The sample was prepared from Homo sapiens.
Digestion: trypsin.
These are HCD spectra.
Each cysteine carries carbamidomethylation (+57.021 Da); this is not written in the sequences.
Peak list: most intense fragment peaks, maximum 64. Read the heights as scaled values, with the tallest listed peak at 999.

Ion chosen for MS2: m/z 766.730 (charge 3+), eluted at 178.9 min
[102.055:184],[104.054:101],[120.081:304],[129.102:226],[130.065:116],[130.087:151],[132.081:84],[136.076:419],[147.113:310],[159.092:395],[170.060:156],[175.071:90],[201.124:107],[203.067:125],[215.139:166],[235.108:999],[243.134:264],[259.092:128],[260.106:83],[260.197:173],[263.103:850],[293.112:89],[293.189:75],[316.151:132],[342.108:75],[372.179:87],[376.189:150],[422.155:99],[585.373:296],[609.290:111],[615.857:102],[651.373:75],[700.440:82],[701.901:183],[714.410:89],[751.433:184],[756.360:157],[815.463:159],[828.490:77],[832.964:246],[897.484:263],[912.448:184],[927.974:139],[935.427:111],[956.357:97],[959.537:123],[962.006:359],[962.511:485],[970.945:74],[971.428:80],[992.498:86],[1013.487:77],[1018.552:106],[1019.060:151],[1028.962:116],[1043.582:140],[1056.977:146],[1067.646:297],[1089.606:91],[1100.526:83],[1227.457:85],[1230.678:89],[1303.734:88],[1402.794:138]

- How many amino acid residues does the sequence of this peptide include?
  Residue count: 19.

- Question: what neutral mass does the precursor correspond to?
  Neutral mass: 2297.168 Da; formula: (m/z − 1.00728) × 3.

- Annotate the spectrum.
  147.113 (y1 +K), 260.197 (y2 +L), 700.440 (y6), 1067.646 (y9 +PNR), 615.857 (y10^2 +Y), 651.373 (y11^2 +A), 1402.794 (y12 +T), 701.901 (y12^2), 751.433 (y13^2 +V), 832.964 (y14^2 +Y), 897.484 (y15^2 +E), 962.006 (y16^2 +E), 1018.552 (y17^2 +I), 263.103 (b2 +DF), 376.189 (b3 +I), 129.102 (y1-H2O), 130.087 (y1-NH3), 235.108 (a2), 201.124 (VT internal), 215.139 (IE-CO internal), 243.134 (IE internal), 259.092 (EE internal), 293.112 (EY internal), 372.179 (IEE internal), 422.155 (EEY internal), 102.055 (immonium E), 104.054 (immonium M), 120.081 (immonium F), 136.076 (immonium Y), 962.511 (y16^2 M+1), 1019.060 (y17^2 M+1)

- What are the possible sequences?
  DFIEEYVTAYPNRPMVLLK
Confidence: 0.90
Alternatives: none in contention

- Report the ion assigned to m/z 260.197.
  The peak at m/z 260.197 comes from y2, that is, the last 2 residues (LK), charge 1+.

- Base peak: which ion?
  mz=235.108; ion=a2; description=the first 2 residues (DF), charge 1+, minus CO

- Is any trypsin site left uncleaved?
  The peptide contains none.

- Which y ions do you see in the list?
  y1, y2, y6, y9, y10, y11, y12, y13, y14, y15, y16 and y17.